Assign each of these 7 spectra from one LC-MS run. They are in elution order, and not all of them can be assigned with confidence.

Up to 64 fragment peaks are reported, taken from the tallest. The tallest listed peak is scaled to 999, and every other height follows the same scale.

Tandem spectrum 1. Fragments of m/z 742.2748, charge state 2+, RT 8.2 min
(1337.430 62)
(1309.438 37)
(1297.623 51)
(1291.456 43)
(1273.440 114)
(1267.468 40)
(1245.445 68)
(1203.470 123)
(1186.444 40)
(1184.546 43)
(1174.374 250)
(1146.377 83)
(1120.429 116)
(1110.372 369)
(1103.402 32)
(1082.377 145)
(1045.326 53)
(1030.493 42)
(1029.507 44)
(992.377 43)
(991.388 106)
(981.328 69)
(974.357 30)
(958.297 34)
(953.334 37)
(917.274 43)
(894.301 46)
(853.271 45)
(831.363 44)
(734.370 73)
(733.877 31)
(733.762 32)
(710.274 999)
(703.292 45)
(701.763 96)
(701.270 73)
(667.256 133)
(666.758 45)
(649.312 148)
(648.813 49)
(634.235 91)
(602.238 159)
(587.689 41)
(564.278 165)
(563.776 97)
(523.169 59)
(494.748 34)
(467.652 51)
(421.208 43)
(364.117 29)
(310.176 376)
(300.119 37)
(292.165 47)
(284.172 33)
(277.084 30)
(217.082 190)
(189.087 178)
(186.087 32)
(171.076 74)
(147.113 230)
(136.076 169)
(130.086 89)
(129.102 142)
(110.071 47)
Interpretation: unknown

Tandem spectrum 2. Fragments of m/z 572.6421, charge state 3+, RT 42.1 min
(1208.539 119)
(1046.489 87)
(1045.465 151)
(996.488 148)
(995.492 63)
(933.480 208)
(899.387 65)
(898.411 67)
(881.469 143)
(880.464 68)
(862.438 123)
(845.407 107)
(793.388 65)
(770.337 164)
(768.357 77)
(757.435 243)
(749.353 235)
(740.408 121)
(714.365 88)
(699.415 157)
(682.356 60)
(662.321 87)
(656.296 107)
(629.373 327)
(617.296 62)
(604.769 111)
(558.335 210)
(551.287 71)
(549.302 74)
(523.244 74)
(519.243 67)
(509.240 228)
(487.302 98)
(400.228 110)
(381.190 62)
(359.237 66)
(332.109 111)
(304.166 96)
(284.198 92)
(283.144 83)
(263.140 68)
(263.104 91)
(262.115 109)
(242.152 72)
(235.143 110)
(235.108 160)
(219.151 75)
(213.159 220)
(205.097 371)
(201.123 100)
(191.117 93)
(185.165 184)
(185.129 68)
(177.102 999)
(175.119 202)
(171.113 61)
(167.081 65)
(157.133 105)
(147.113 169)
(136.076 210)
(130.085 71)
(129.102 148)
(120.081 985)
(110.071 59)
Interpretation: VEKDLEMLQAAQALR at M+1
ID confidence: confident, 99%
Ions assigned:
(1208.539 119) "n/a"
(1046.489 87) "n/a"
(1045.465 151) "n/a"
(996.488 148) "n/a"
(995.492 63) "n/a"
(933.480 208) "n/a"
(899.387 65) "n/a"
(898.411 67) "n/a"
(881.469 143) "n/a"
(880.464 68) "n/a"
(862.438 123) "n/a"
(845.407 107) "b7"
(793.388 65) "n/a"
(770.337 164) "n/a"
(768.357 77) "n/a"
(757.435 243) "y7"
(749.353 235) "n/a"
(740.408 121) "y7-NH3"
(714.365 88) "b6"
(699.415 157) "n/a"
(682.356 60) "n/a"
(662.321 87) "n/a"
(656.296 107) "n/a"
(629.373 327) "y6"
(617.296 62) "n/a"
(604.769 111) "n/a"
(558.335 210) "y5"
(551.287 71) "n/a"
(549.302 74) "n/a"
(523.244 74) "n/a"
(519.243 67) "n/a"
(509.240 228) "n/a"
(487.302 98) "y4"
(400.228 110) "n/a"
(381.190 62) "n/a"
(359.237 66) "y3"
(332.109 111) "n/a"
(304.166 96) "n/a"
(284.198 92) "n/a"
(283.144 83) "n/a"
(263.140 68) "n/a"
(263.104 91) "n/a"
(262.115 109) "n/a"
(242.152 72) "n/a"
(235.143 110) "n/a"
(235.108 160) "n/a"
(219.151 75) "n/a"
(213.159 220) "n/a"
(205.097 371) "n/a"
(201.123 100) "a2"
(191.117 93) "n/a"
(185.165 184) "n/a"
(185.129 68) "n/a"
(177.102 999) "n/a"
(175.119 202) "y1"
(171.113 61) "n/a"
(167.081 65) "n/a"
(157.133 105) "n/a"
(147.113 169) "n/a"
(136.076 210) "n/a"
(130.085 71) "n/a"
(129.102 148) "n/a"
(120.081 985) "n/a"
(110.071 59) "n/a"

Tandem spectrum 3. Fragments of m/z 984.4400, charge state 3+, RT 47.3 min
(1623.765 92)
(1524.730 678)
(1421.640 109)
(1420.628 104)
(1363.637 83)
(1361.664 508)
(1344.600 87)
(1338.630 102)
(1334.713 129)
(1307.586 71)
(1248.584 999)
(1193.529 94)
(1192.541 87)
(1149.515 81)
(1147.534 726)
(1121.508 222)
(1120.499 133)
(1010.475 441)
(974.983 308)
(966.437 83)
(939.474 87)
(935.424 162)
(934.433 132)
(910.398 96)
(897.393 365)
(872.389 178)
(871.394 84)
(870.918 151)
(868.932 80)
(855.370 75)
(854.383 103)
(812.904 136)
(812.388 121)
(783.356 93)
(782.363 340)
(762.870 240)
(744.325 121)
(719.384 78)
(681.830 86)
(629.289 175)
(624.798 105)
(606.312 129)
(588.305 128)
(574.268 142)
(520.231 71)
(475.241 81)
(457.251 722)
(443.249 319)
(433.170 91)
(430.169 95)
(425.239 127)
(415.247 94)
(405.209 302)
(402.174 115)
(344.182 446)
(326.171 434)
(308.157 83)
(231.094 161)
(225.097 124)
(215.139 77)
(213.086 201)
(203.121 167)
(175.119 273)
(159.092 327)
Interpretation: DAGWPETTEAGSVFSASGSQLQDGDPGQR at M+1
ID confidence: probable, 90%
Ions assigned:
(1623.765 92) "n/a"
(1524.730 678) "n/a"
(1421.640 109) "n/a"
(1420.628 104) "n/a"
(1363.637 83) "n/a"
(1361.664 508) "n/a"
(1344.600 87) "y13"
(1338.630 102) "n/a"
(1334.713 129) "n/a"
(1307.586 71) "n/a"
(1248.584 999) "n/a"
(1193.529 94) "n/a"
(1192.541 87) "n/a"
(1149.515 81) "n/a"
(1147.534 726) "n/a"
(1121.508 222) "n/a"
(1120.499 133) "n/a"
(1010.475 441) "n/a"
(974.983 308) "n/a"
(966.437 83) "n/a"
(939.474 87) "n/a"
(935.424 162) "n/a"
(934.433 132) "n/a"
(910.398 96) "n/a"
(897.393 365) "n/a"
(872.389 178) "y8"
(871.394 84) "n/a"
(870.918 151) "n/a"
(868.932 80) "n/a"
(855.370 75) "y8-NH3"
(854.383 103) "y8-H2O"
(812.904 136) "n/a"
(812.388 121) "n/a"
(783.356 93) "n/a"
(782.363 340) "n/a"
(762.870 240) "n/a"
(744.325 121) "y7"
(719.384 78) "n/a"
(681.830 86) "n/a"
(629.289 175) "y6"
(624.798 105) "n/a"
(606.312 129) "n/a"
(588.305 128) "n/a"
(574.268 142) "n/a"
(520.231 71) "n/a"
(475.241 81) "n/a"
(457.251 722) "y4"
(443.249 319) "n/a"
(433.170 91) "n/a"
(430.169 95) "b4"
(425.239 127) "n/a"
(415.247 94) "n/a"
(405.209 302) "n/a"
(402.174 115) "a4"
(344.182 446) "n/a"
(326.171 434) "n/a"
(308.157 83) "n/a"
(231.094 161) "n/a"
(225.097 124) "n/a"
(215.139 77) "n/a"
(213.086 201) "n/a"
(203.121 167) "n/a"
(175.119 273) "y1"
(159.092 327) "Imm-W"

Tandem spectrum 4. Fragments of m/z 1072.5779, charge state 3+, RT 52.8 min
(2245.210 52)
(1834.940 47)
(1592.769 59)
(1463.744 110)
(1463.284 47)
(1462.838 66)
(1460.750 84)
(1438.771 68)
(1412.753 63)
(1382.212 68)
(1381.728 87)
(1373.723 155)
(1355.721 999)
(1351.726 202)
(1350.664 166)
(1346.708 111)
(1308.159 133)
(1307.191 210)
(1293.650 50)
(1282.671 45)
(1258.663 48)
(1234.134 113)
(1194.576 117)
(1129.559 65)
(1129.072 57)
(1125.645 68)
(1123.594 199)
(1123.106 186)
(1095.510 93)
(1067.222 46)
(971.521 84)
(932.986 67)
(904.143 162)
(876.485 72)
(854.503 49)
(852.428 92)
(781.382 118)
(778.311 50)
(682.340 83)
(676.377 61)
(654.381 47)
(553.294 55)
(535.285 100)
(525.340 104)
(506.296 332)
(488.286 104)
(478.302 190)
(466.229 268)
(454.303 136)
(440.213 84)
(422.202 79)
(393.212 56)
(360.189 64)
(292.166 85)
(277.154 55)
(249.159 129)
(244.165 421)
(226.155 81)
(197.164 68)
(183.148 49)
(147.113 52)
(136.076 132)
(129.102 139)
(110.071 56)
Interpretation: no reliable match

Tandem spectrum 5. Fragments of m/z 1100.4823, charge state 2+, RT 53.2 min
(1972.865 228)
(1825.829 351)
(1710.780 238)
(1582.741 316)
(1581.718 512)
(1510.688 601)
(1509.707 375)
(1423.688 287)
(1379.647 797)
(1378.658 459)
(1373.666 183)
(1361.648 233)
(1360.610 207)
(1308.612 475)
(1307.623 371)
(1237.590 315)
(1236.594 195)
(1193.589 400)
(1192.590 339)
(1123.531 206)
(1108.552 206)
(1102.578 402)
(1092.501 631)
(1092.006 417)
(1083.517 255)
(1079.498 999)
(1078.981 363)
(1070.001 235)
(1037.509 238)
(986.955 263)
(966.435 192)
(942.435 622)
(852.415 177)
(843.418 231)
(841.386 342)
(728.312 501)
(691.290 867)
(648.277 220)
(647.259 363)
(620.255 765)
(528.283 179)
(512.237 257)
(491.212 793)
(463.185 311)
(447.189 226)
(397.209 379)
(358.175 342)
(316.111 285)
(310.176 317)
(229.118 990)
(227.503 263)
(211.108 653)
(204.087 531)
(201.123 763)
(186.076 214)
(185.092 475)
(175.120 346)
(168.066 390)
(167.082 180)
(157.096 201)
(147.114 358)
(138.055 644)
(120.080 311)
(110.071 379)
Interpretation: [Delta:H(2)C(2)]-TTFDEAMADLHTLSEDSYK
ID confidence: probable, 90%
Ions assigned:
(1972.865 228) "n/a"
(1825.829 351) "n/a"
(1710.780 238) "n/a"
(1582.741 316) "n/a"
(1581.718 512) "n/a"
(1510.688 601) "n/a"
(1509.707 375) "y13"
(1423.688 287) "n/a"
(1379.647 797) "n/a"
(1378.658 459) "y12"
(1373.666 183) "n/a"
(1361.648 233) "y12-NH3"
(1360.610 207) "n/a"
(1308.612 475) "n/a"
(1307.623 371) "y11"
(1237.590 315) "n/a"
(1236.594 195) "n/a"
(1193.589 400) "y10 M+1"
(1192.590 339) "y10"
(1123.531 206) "n/a"
(1108.552 206) "n/a"
(1102.578 402) "n/a"
(1092.501 631) "n/a"
(1092.006 417) "n/a"
(1083.517 255) "n/a"
(1079.498 999) "y9"
(1078.981 363) "n/a"
(1070.001 235) "n/a"
(1037.509 238) "n/a"
(986.955 263) "n/a"
(966.435 192) "n/a"
(942.435 622) "y8"
(852.415 177) "n/a"
(843.418 231) "n/a"
(841.386 342) "y7"
(728.312 501) "y6"
(691.290 867) "b6"
(648.277 220) "n/a"
(647.259 363) "n/a"
(620.255 765) "b5"
(528.283 179) "n/a"
(512.237 257) "y4"
(491.212 793) "b4"
(463.185 311) "FDEA internal"
(447.189 226) "n/a"
(397.209 379) "y3"
(358.175 342) "b3-H2O"
(316.111 285) "n/a"
(310.176 317) "y2"
(229.118 990) "b2"
(227.503 263) "n/a"
(211.108 653) "b2-H2O"
(204.087 531) "n/a"
(201.123 763) "a2"
(186.076 214) "n/a"
(185.092 475) "n/a"
(175.120 346) "n/a"
(168.066 390) "n/a"
(167.082 180) "n/a"
(157.096 201) "n/a"
(147.114 358) "y1"
(138.055 644) "n/a"
(120.080 311) "Imm-F"
(110.071 379) "Imm-H"

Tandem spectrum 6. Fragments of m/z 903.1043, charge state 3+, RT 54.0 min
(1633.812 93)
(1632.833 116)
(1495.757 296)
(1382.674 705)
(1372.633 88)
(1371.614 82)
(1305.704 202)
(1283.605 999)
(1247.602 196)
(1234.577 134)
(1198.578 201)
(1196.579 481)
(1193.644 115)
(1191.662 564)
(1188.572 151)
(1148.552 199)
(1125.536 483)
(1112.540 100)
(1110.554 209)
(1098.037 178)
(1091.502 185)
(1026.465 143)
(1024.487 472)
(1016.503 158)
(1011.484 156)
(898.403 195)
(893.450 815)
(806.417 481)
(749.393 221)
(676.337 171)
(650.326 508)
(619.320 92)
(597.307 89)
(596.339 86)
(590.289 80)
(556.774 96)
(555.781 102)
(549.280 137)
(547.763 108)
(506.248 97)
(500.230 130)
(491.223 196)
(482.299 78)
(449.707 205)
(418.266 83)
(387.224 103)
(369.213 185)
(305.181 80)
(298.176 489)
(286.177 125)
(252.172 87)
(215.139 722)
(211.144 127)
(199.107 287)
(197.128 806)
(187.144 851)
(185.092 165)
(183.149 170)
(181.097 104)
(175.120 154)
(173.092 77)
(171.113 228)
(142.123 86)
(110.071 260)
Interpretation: TLTPIIQ[Deamidated]EYFEHGDTNEVAEMLR
ID confidence: possible, 60%
Alternatives: TLTPIIQEYFEHGDTNEVAEMLR at M+1 - unlikely, 5%
Deamidation and a 13C precursor both add about 1 Da.
Ions assigned (first sequence):
(1633.812 93) "n/a"
(1632.833 116) "n/a"
(1495.757 296) "n/a"
(1382.674 705) "n/a"
(1372.633 88) "n/a"
(1371.614 82) "y12"
(1305.704 202) "n/a"
(1283.605 999) "n/a"
(1247.602 196) "n/a"
(1234.577 134) "y11"
(1198.578 201) "n/a"
(1196.579 481) "y20^2+"
(1193.644 115) "n/a"
(1191.662 564) "n/a"
(1188.572 151) "n/a"
(1148.552 199) "n/a"
(1125.536 483) "n/a"
(1112.540 100) "n/a"
(1110.554 209) "n/a"
(1098.037 178) "n/a"
(1091.502 185) "y18^2+"
(1026.465 143) "n/a"
(1024.487 472) "n/a"
(1016.503 158) "n/a"
(1011.484 156) "n/a"
(898.403 195) "n/a"
(893.450 815) "n/a"
(806.417 481) "n/a"
(749.393 221) "n/a"
(676.337 171) "n/a"
(650.326 508) "n/a"
(619.320 92) "y5"
(597.307 89) "n/a"
(596.339 86) "n/a"
(590.289 80) "n/a"
(556.774 96) "n/a"
(555.781 102) "n/a"
(549.280 137) "n/a"
(547.763 108) "n/a"
(506.248 97) "n/a"
(500.230 130) "n/a"
(491.223 196) "n/a"
(482.299 78) "n/a"
(449.707 205) "n/a"
(418.266 83) "n/a"
(387.224 103) "n/a"
(369.213 185) "n/a"
(305.181 80) "n/a"
(298.176 489) "b3-H2O"
(286.177 125) "n/a"
(252.172 87) "n/a"
(215.139 722) "b2"
(211.144 127) "n/a"
(199.107 287) "n/a"
(197.128 806) "b2-H2O"
(187.144 851) "a2"
(185.092 165) "n/a"
(183.149 170) "n/a"
(181.097 104) "n/a"
(175.120 154) "y1"
(173.092 77) "n/a"
(171.113 228) "n/a"
(142.123 86) "n/a"
(110.071 260) "Imm-H"

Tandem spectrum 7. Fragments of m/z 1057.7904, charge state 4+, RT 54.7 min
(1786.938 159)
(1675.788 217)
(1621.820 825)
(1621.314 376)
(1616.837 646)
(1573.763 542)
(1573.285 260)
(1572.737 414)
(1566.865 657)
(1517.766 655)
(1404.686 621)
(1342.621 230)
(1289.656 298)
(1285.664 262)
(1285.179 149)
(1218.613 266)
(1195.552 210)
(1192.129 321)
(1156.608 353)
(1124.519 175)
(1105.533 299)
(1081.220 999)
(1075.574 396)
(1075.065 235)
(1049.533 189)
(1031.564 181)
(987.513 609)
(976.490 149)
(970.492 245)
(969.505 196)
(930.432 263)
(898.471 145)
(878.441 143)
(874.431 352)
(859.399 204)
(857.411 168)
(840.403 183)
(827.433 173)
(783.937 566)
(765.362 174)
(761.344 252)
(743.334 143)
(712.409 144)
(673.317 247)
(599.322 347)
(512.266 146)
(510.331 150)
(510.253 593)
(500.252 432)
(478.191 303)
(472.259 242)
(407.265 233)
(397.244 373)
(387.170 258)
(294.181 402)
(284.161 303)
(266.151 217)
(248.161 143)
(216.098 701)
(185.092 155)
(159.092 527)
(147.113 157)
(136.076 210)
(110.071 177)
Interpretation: TNFDPSVLLPPSLDYWAYSGSLTHPPLHESVTWIIFK
ID confidence: probable, 90%
Ions assigned:
(1786.938 159) "y15-H2O"
(1675.788 217) "n/a"
(1621.820 825) "y28^2+ M+1"
(1621.314 376) "y28^2+"
(1616.837 646) "n/a"
(1573.763 542) "n/a"
(1573.285 260) "n/a"
(1572.737 414) "n/a"
(1566.865 657) "y13"
(1517.766 655) "n/a"
(1404.686 621) "n/a"
(1342.621 230) "n/a"
(1289.656 298) "n/a"
(1285.664 262) "n/a"
(1285.179 149) "y22^2+"
(1218.613 266) "n/a"
(1195.552 210) "n/a"
(1192.129 321) "y21^2+"
(1156.608 353) "y20^2+"
(1124.519 175) "n/a"
(1105.533 299) "n/a"
(1081.220 999) "y28^3+"
(1075.574 396) "y19^2+ M+1"
(1075.065 235) "y19^2+"
(1049.533 189) "n/a"
(1031.564 181) "y18^2+"
(987.513 609) "b9"
(976.490 149) "n/a"
(970.492 245) "b9-NH3"
(969.505 196) "b9-H2O"
(930.432 263) "n/a"
(898.471 145) "n/a"
(878.441 143) "n/a"
(874.431 352) "b8"
(859.399 204) "n/a"
(857.411 168) "b8-NH3"
(840.403 183) "n/a"
(827.433 173) "n/a"
(783.937 566) "y13^2+"
(765.362 174) "n/a"
(761.344 252) "b7"
(743.334 143) "b7-H2O"
(712.409 144) "n/a"
(673.317 247) "PPSLDY internal"
(599.322 347) "n/a"
(512.266 146) "n/a"
(510.331 150) "PSVLL internal"
(510.253 593) "PPSLD internal"
(500.252 432) "n/a"
(478.191 303) "b4"
(472.259 242) "n/a"
(407.265 233) "y3"
(397.244 373) "PSVL internal"
(387.170 258) "n/a"
(294.181 402) "y2"
(284.161 303) "PSV internal"
(266.151 217) "PSV-H2O internal"
(248.161 143) "n/a"
(216.098 701) "b2"
(185.092 155) "PS internal"
(159.092 527) "Imm-W"
(147.113 157) "y1"
(136.076 210) "Imm-Y"
(110.071 177) "Imm-H"

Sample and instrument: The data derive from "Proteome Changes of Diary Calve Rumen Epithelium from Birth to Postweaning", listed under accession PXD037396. Sample from Bos taurus. Protease for the digest: trypsin. The spectra come from Q Exactive HF, and fragmentation was by HCD.